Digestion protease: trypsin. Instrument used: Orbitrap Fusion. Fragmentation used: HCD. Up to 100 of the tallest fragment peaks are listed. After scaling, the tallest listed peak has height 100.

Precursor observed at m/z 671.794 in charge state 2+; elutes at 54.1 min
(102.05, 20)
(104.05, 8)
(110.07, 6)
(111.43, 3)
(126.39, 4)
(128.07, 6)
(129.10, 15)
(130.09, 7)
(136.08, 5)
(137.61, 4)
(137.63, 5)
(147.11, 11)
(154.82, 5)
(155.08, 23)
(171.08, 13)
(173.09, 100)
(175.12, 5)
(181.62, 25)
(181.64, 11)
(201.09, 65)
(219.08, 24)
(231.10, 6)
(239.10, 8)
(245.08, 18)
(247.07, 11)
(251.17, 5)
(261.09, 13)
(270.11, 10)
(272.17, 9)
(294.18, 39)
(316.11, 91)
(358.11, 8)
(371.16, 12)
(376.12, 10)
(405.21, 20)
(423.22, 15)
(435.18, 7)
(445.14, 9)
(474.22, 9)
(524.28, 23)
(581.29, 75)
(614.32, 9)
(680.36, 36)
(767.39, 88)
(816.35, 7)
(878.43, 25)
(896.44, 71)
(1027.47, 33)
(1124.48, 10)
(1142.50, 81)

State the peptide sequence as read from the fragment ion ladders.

At charge 2+, a precursor m/z of 671.794 gives a neutral mass of 1341.573 Da.

y series, read from the C-terminus, beginning at water plus a proton (19.018):
y1 147.11: +128.09 = K
y2 294.18: +147.07 = F
y3 423.22: +129.04 = E
y4 524.28: +101.06 = T
y5 581.29: +57.01 = G
y6 680.36: +99.07 = V
y7 767.39: +87.03 = S
y8 896.44: +129.05 = E
y9 1027.47: +131.03 = M
y10 1142.50: +115.03 = D
From the end of the y ladder to the whole peptide (MH+): 200.08 = maybe A + E, or C + P; order not shown

Here is the b series, read from the N-terminus and starting from a proton (1.007):
b2 201.09: +200.08 = maybe A + E; order not shown
b3 316.11: +115.02 = D

Together the steps give {200.08}DMESVGTEFK, with each open stretch written as its mass.

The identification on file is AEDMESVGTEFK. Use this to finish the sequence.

Gap 200.08 -> AE (200.080)
Whole peptide: calculated 1341.576 Da, measured 1341.573.

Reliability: 99%
Fragment assignments:
173.09 a2
316.11 b3
767.39 y7
1142.50 y10
581.29 y5
896.44 y8
201.09 b2
294.18 y2
680.36 y6
1027.47 y9
878.43 y8-18
219.08 DM-28 internal
524.28 y4
405.21 y3-18
102.05 immonium E
245.08 ED internal
129.10 y1-18
423.22 y3
261.09 ME internal
147.11 y1
247.07 DM internal
376.12 EDM internal
104.05 immonium M
358.11 EDM-18 internal
130.09 y1-17
231.10 TE internal